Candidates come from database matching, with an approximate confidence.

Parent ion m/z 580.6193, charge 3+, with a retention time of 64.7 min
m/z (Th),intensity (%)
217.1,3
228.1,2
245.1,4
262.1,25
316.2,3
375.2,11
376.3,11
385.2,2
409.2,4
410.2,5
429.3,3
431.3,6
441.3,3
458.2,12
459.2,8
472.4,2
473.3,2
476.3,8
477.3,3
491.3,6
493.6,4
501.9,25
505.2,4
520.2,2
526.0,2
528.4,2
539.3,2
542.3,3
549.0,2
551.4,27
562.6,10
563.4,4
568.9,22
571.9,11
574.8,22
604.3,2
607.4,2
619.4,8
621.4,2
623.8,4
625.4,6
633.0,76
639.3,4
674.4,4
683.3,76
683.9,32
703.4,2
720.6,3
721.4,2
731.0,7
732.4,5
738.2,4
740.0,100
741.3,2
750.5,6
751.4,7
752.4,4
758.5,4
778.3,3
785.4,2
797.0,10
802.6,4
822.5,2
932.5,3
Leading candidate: FNLTYVSHDGDDK(tmt)
Estimated probability: 0.99
Also possible: n/a
Chemical formula: C74[13C]4H115N18[15N]O26; Mass error: -0.3 ppm; Observed mass: 1738.836 Da; Order not shown by the fragments: S7-H8, G10-D11
Assignments:
245.1: b(2)-17
262.1: b(2)
375.2: b(3)
376.3: y(1)
458.2: y(6)(2+) or b(4)-18
476.3: b(4)
477.3: b(4) isotope
491.3: y(2)
501.9: y(7)(2+)
539.3: b(9)(2+)
551.4: y(8)(2+)
574.8: p-18(3+)
625.4: b(11)(2+)
633.0: y(9)(2+)
639.3: b(5)
683.3: y(10)(2+) or b(12)(2+)
740.0: y(11)(2+)
778.3: y(5)
797.0: y(12)(2+)

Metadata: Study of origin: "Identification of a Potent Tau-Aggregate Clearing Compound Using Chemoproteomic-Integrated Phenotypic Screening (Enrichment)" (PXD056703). The sample is from Homo sapiens. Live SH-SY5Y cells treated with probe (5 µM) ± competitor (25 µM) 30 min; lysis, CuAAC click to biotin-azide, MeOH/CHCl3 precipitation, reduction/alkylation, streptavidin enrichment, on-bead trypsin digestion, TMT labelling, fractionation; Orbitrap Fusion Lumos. The proteins were cleaved with trypsin. Spectra were recorded on Orbitrap Fusion Lumos using CID fragmentation. Fragment m/z values are accurate only to about 0.5.